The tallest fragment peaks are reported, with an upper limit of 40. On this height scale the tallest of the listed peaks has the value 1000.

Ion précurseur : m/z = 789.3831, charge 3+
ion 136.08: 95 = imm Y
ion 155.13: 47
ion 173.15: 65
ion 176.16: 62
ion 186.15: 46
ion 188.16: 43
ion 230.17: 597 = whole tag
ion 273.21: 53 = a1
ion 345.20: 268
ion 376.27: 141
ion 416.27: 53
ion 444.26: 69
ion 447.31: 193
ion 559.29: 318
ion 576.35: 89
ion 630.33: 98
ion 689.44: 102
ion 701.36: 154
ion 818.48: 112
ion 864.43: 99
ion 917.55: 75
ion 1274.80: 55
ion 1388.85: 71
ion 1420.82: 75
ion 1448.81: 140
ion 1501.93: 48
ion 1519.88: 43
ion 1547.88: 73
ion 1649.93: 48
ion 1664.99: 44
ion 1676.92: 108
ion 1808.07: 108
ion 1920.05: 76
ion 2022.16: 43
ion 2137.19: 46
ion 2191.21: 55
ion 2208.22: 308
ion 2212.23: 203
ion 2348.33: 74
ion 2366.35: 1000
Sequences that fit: {"[TMT6plex]-AAAQLTYC[Carbamidomethyl]SLC[Carbamidomethyl]PPDDLADR": "60%", "[TMT6plex]-DARERGSQSSDSSSSLSSHR isolated at M+1": "10%"}
More than one sequence is compatible with the scan.
Observed mass: 2365.127 Da

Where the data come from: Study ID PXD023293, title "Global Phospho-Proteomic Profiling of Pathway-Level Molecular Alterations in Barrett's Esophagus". Derived from Homo sapiens. Sample conditions: material: esophageal biopsy; multiplexed: Barrett's esophagus, paired adjacent normal and non-Barrett's control biopsies. The peptides result from digestion with trypsin. The peptides were measured on Q Exactive HF-X. Where isotope peaks gave a fragment's charge, it was converted to its singly charged m/z.